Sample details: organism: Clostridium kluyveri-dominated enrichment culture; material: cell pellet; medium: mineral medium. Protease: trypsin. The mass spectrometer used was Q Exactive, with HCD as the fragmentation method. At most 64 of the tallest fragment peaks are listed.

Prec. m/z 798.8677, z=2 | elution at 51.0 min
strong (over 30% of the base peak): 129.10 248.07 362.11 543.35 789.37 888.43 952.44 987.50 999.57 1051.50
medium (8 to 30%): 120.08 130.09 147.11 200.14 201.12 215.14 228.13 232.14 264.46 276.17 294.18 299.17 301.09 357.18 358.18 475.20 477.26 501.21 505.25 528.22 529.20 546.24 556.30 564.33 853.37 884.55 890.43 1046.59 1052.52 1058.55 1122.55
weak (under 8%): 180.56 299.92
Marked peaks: {"y2+": 232.14, "y8+": 853.37, "y9+": 952.44, "y10+": 1051.50, "y11+": 1122.55, "b2+": 248.07, "b3+": 362.11, "b4+": 475.20, "b5+": 546.24, "y8-CH4SO+": 789.37, "y9-CH4SO+": 888.43, "y10-CH4SO+": 987.50, "b5-H2O+": 528.22, "b5-NH3+": 529.20}
Matches:
- SC[Carbamidomethyl]NLAVVGC[Carbamidomethyl]TGM[Oxidation]VGR (high)
Modifications: carbamidomethylation on C2, carbamidomethylation on C9 and oxidation on M12
Chemical formula: C62H109N21O22S3
Precursor error: -0.6 ppm
Explained intensity: 44%
Precursor neutral mass: 1595.721 Da